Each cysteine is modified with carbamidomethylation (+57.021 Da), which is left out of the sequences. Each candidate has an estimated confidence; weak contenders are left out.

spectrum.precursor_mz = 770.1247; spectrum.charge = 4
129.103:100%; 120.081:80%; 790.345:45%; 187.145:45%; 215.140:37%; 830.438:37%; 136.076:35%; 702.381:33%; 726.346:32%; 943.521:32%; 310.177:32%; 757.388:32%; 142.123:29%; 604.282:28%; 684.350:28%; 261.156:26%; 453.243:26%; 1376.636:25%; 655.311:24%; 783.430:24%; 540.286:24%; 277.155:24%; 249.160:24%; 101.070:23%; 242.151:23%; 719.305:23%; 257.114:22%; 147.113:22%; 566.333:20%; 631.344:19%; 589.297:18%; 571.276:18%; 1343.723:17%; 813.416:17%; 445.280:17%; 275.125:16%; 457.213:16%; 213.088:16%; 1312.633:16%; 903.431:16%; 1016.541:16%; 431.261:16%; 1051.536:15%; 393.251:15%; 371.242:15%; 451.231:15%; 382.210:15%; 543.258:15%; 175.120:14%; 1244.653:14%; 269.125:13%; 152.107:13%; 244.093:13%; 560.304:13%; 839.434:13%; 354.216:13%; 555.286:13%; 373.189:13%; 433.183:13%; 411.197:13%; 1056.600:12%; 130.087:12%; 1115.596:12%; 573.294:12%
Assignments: 101.07 -> immonium Q | 120.08 -> immonium F | 129.10 -> y1-H2O | 130.09 -> y1-NH3 | 136.08 -> immonium Y | 147.11 -> y1 | 187.15 -> a2 | 215.14 -> b2 | 310.18 -> y2 | 373.19 -> internal PFQ | 457.21 -> y3 | 540.29 -> y4-CH4SO | 604.28 -> y4 | 655.31 -> y5-CH4SO | 719.31 -> y5 | 726.35 -> y6-CH4SO | 757.39 -> b7 | 790.35 -> y6 | 839.43 -> y7-CH4SO | 903.43 -> y7 | 1312.63 -> y11-CH4SO | 1376.64 -> y11
Plausible peptides:
1. LTDQGKNPFQLDSKEPDFNLADFM[Oxidation]YK (fairly high)
Chemical formula: C138H205N33O45S
Calculated mass: 3076.4488 Da
Precursor error: +6.8 ppm
Source protein: Pyruvate:ferredoxin (Flavodoxin) oxidoreductase (HMPREF9195_00206, A0AA87NRN2)
Protein positions: 1118-1143
Precursor neutral mass: 3076.470 Da
Order taken from the database: L1-T2, D3-N7, P8-E15, P16-N19

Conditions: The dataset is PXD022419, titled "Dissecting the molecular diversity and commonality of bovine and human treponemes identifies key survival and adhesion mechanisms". Experimental condition: organism: Treponema sp. T19; material: cell pellet. Proteins were digested with trypsin. The mass spectrometer was Q Exactive.